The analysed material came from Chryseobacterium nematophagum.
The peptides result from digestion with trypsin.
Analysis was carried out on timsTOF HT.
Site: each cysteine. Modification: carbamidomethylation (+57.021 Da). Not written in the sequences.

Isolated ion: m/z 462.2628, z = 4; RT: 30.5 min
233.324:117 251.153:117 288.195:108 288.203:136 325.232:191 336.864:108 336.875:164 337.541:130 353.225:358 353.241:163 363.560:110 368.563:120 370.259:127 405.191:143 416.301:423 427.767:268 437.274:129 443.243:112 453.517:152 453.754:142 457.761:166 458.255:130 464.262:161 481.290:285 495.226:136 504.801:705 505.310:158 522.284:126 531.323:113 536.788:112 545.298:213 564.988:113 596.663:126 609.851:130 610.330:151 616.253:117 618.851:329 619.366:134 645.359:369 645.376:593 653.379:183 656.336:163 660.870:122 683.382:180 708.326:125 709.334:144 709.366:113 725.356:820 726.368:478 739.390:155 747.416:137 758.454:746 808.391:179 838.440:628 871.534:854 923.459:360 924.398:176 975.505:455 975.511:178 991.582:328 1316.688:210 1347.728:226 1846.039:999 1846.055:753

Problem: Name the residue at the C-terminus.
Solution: R = arginine.

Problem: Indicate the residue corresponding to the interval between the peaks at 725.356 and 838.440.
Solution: They sit 113.084 apart, and that matches leucine or isoleucine (L/I) (residue mass 113.084).

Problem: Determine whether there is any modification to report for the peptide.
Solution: No, nothing to report.

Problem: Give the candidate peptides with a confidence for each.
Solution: RPVQEDLHLINDKIR
Estimated probability: 0.99
Close rivals: n/a

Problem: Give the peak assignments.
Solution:
288.203 → y2
416.301 → y3
531.323 → y4
645.376 → y5
758.454 → y6
871.534 → y7
504.801 → y8++
336.875 → y8+++
618.851 → y10++
683.382 → y11++
747.416 → y12++
353.225 → b3
481.290 → b4
610.330 → b5
725.356 → b6
838.440 → b7
975.505 → b8
991.582 → y8-NH3
609.851 → y10-H2O++
1347.728 → y11-H2O
464.262 → b4-NH3
708.326 → b6-NH3
325.232 → a3
457.761 → p-H2O++++
1846.039 → p

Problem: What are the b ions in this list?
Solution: b3, b4, b5, b6, b7 and b8.